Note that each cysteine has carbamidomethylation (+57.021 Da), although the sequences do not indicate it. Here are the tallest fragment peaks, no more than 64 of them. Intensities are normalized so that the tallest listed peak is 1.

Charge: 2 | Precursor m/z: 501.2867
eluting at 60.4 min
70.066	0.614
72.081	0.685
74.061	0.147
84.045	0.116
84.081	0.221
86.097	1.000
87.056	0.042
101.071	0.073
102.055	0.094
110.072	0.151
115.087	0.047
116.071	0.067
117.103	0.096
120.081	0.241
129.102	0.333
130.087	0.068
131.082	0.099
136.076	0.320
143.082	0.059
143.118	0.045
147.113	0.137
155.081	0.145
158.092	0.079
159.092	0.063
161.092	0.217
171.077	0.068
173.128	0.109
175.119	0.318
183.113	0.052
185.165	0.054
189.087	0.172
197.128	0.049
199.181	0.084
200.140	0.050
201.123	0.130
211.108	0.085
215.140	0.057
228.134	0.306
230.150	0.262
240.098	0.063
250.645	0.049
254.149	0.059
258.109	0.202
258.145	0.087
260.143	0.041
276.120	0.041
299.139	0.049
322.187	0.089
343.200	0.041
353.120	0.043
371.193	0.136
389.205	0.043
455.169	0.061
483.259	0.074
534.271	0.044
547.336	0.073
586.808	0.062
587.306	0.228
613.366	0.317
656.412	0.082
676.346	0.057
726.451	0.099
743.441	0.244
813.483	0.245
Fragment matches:
70.066: Imm-P
72.081: Imm-V
74.061: a1
84.045: Imm-E-H2O
86.097: Imm-L/I
102.055: Imm-E
158.092: y1-NH3
161.092: a2
171.077: b2-H2O
173.128: int. SI-CO
175.119: y1
183.113: int. SI-H2O
189.087: b2
197.128: int. PV
201.123: int. SI
250.645: y4++
258.109: b3-H2O
276.120: b3
371.193: b4-H2O
389.205: b4
483.259: y4-NH3
613.366: y5
726.451: y6
813.483: y7
Shortlist:
* TSSIIPVER (near certain, 99%)
Modifications: none
Elemental formula: C43H76N12O15
Source protein: Receptor-type tyrosine-protein phosphatase zeta (PTPRZ1, P23471)
Position in protein: 2054-2062
Organism: Homo sapiens
Residues whose order the peaks leave open: T1-S2, P6-E8

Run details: The sample derives from Homo sapiens. Experimental condition: material: cells; extract: anti-Flag immunoprecipitation. Protein digestion was performed with trypsin. Spectra from Q Exactive HF, fragmentation method HCD.